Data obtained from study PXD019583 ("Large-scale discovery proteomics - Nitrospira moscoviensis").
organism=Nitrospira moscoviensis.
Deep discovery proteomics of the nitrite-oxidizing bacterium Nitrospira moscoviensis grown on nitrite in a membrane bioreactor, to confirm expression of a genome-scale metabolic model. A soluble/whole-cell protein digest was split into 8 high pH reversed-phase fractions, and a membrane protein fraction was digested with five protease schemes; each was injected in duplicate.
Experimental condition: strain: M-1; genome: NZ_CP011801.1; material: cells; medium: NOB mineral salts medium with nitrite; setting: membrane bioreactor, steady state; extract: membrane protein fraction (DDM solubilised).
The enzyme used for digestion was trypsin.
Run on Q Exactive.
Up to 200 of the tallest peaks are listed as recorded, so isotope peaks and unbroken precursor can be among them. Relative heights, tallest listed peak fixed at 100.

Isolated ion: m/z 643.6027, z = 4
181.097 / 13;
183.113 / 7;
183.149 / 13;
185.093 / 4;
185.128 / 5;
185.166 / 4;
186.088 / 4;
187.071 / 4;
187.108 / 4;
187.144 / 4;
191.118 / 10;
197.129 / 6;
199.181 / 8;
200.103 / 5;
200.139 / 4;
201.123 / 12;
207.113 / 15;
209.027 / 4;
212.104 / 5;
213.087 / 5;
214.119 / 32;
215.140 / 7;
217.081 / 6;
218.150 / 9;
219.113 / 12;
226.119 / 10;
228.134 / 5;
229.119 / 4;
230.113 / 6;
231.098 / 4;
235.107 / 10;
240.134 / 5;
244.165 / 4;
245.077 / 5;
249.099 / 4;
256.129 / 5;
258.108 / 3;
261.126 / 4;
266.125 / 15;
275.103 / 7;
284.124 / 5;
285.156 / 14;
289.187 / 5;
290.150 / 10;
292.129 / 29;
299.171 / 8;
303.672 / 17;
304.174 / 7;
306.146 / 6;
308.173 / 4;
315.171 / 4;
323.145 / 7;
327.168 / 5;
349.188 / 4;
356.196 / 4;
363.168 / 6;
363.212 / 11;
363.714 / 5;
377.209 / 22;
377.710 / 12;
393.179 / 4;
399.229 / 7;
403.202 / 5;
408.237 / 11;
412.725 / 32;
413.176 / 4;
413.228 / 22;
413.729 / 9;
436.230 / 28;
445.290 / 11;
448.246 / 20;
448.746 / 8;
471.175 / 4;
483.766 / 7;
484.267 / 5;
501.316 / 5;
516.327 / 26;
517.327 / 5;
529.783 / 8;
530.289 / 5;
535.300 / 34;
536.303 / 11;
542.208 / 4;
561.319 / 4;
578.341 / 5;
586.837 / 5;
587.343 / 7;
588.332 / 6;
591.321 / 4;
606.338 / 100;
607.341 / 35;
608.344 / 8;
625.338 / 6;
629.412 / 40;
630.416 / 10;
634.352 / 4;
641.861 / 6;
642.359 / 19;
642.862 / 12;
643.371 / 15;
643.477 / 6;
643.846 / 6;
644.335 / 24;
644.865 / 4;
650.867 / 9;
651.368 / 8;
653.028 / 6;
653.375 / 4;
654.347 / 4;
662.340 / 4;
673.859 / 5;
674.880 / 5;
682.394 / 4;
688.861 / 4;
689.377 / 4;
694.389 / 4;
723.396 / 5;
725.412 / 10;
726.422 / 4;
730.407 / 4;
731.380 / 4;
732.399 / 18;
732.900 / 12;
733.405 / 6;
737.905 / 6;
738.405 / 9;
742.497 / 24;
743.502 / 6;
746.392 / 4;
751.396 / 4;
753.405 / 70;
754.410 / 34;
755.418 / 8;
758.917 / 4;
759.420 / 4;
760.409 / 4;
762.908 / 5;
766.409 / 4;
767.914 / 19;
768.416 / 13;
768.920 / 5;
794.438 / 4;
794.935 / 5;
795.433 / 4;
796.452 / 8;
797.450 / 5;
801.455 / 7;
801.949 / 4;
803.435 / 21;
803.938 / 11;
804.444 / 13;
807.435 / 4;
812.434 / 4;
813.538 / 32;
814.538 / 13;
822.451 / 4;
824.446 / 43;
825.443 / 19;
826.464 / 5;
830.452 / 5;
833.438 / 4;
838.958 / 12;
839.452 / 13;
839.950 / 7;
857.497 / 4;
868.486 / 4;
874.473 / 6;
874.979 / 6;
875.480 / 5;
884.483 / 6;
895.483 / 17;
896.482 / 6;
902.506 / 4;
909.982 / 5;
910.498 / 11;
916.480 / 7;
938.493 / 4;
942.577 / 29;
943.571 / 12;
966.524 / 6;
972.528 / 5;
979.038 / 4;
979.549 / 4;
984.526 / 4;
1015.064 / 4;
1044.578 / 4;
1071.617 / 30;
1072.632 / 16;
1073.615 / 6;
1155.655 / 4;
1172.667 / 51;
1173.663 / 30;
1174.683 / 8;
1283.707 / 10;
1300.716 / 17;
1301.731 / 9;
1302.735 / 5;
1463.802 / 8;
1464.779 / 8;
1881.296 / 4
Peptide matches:
#1 HQGIVAFAAAAAYQTEEAILARAAK (fairly high)
Modifications: none | Elemental formula: C115H183N33O34 | Precursor error: +8.2 ppm | Explained intensity: 72% | Backbone bonds with an ion: 22 of 24 | Taxon: Nitrospira moscoviensis
Peak annotations: 185.13: int AI, 186.09: int QG, 191.12: int AF-CO, 200.14: y2-H2O, 201.12: y2-NH3, 207.11: int AY-CO, 212.10: int QT-H2O, 213.09: int TE-H2O, 214.12: int AAA, 218.15: y2, 219.11: int AF, 230.11: int QT, 231.10: int TE, 235.11: int AY, 249.10: b2-NH3, 266.13: b2, 285.16: int AAAA, 289.19: y3, 290.15: int AFA, 292.13: int YQ, 299.17: int QGI, 303.67: b6 2+, 304.17: b6 2+ isotope, 306.15: int AAY, 323.15: b3, 363.17: int AYQ, 377.21: b7 2+, 377.71: b7 2+ isotope, 393.18: int YQT, 408.24: a4, 412.73: b8 2+, 413.23: b8 2+ isotope, 413.73: b8 2+ 2nd isotope, 436.23: b4, 445.29: y4, 448.25: b9 2+, 448.75: b9 2+ isotope, 483.77: b10 2+, 484.27: b10 2+ isotope, 516.33: y5, 517.33: y5 isotope, 535.30: b5, 536.30: b5 isotope, 578.34: a6, 586.84: y11 2+, 587.34: y11 2+ isotope, 588.33: b6-H2O, 606.34: b6, 607.34: b6 isotope, 608.34: b6 2nd isotope, 629.41: y6, 630.42: y6 isotope, 641.86: y12-H2O 2+, 650.87: y12 2+, 651.37: y12 2+ isotope, 723.40: y13-H2O 2+, 725.41: a7, 726.42: a7 isotope, 732.40: y13 2+, 732.90: y13 2+ isotope, 733.41: y13 2+ 2nd isotope, 742.50: y7, 743.50: y7 isotope, 753.41: b7, 754.41: b7 isotope, 755.42: b7 2nd isotope, 758.92: y14-H2O 2+, 759.42: y14-H2O 2+ isotope, 767.91: y14 2+, 768.42: y14 2+ isotope, 768.92: y14 2+ 2nd isotope, 794.44: y15-H2O 2+, 794.94: y15-H2O 2+ isotope, 795.43: y15-H2O 2+ 2nd isotope, 796.45: a8, 797.45: a8 isotope, 803.44: y15 2+, 803.94: y15 2+ isotope, 804.44: y15 2+ 2nd isotope, 813.54: y8, 814.54: y8 isotope, 824.45: b8, 825.44: b8 isotope, 838.96: y16 2+, 839.45: y16 2+ isotope, 839.95: y16 2+ 2nd isotope, 874.47: y17 2+, 874.98: y17 2+ isotope, 875.48: y17 2+ 2nd isotope, 895.48: b9, 896.48: b9 isotope, 909.98: y18 2+, 942.58: y9, 966.52: b10, 1071.62: y10, 1172.67: y11, 1173.66: y11 isotope, 1283.71: y12-NH3, 1300.72: y12, 1301.73: y12 isotope, 1302.74: y12 2nd isotope, 1463.80: y13